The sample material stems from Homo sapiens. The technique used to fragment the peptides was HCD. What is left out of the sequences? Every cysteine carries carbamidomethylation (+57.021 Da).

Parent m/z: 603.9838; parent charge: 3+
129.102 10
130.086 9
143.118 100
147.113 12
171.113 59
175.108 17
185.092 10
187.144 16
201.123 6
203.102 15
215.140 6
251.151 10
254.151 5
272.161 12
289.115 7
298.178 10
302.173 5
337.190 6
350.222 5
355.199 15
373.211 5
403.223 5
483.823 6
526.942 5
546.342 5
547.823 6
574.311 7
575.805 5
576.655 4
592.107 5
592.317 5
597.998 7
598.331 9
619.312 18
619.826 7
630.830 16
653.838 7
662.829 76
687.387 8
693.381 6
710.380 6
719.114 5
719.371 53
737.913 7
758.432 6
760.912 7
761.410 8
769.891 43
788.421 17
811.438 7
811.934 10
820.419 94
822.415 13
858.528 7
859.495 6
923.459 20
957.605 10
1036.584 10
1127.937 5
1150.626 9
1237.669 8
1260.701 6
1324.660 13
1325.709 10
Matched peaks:
- 147.11: y1+
- 546.34: y5+
- 693.38: y6+
- 822.42: y7+
- 923.46: y8+
- 575.81: y10++
- 619.31: y11++
- 1324.66: y12+
- 662.83: y12++
- 719.37: y13++
- 769.89: y14++
- 820.42: y15++
- 171.11: b2+
- 272.16: b3+
- 373.21: b4+
- 129.10: y1-H2O+
- 130.09: y1-NH3+
- 630.83: y12-CH4SO++
- 788.42: y15-CH4SO++
- 254.15: b3-H2O+
- 355.20: b4-H2O+
- 143.12: a2+
- 175.11: internal TT-CO
- 185.09: internal TT-H2O
- 187.14: internal TI-CO
- 201.12: internal VT
- 203.10: internal TT
- 215.14: internal TI
- 289.12: internal SSN
- 302.17: internal VTT
Peptide candidates:
  AVTTISSNLTEM(ox)SRGVK 0.99
Modifications: oxidation on M12
Chemical formula: C74H132N22O28S
Mass error: -0.4 ppm
Matched intensity: 74%
Bond coverage: 11 of 16
Source protein: Talin-1 (TLN1, Q9Y490)
Stretches of unproven order: A1-V2, N8-L9, S13-V16